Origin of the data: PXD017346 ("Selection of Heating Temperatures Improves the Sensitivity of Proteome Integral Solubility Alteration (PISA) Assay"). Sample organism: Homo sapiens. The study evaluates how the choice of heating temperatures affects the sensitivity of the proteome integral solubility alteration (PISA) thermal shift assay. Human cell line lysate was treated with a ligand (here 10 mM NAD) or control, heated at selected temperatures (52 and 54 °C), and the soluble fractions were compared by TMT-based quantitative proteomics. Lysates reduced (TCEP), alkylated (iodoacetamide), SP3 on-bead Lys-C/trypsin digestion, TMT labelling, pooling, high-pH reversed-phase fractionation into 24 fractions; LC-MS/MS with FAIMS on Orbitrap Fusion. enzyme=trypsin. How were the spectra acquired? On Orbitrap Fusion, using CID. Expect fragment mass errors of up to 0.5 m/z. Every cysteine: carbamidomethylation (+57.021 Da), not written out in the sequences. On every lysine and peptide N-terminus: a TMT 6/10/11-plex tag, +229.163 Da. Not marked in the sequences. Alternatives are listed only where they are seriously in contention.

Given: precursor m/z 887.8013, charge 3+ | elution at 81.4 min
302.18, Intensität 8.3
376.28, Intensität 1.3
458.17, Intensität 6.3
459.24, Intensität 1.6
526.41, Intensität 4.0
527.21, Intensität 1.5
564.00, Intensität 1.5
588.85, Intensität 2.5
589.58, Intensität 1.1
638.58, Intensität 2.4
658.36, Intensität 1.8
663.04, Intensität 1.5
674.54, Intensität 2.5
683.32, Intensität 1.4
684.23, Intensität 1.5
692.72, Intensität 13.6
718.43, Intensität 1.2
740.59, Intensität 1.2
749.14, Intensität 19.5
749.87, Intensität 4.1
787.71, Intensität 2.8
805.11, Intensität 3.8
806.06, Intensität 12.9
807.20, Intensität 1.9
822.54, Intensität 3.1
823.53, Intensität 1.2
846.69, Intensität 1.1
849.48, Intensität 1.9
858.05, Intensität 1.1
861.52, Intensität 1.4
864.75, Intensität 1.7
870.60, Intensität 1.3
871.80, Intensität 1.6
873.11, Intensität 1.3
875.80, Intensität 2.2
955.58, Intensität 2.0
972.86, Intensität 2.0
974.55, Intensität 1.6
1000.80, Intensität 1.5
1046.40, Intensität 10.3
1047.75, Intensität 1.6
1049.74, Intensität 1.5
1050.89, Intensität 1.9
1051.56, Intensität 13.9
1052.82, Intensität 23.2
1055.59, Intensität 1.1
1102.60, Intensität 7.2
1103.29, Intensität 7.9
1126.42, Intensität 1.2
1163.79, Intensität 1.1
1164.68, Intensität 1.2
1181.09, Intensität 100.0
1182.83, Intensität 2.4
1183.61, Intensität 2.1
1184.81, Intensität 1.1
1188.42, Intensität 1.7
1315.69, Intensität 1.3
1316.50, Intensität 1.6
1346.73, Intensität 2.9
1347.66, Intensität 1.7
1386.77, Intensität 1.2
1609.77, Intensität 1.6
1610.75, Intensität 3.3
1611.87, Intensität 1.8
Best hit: LGYVCPQEVAPMLQQFIRPW
Certainty: very strong, 99%
Modified residues: only the fixed ones
Chemical formula: C121[13C]4H190N29[15N]O30S2
Calculated monoisotopic mass: 2660.3810 Da
Error: +0.4 ppm
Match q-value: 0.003
Cleavage: one end was not made by the enzyme
Order taken from the database: L1-C5, P6-E8, P11-F16, P19-W20
Ions assigned:
302.18: y2
458.17: y3
459.24: y3+i
588.85: b8^2
638.58: b9^2
822.54: b5
823.53: b5+i
1046.40: b16^2
1102.60: b17^2
1181.09: b18^2
1346.73: b10
1347.66: b10+i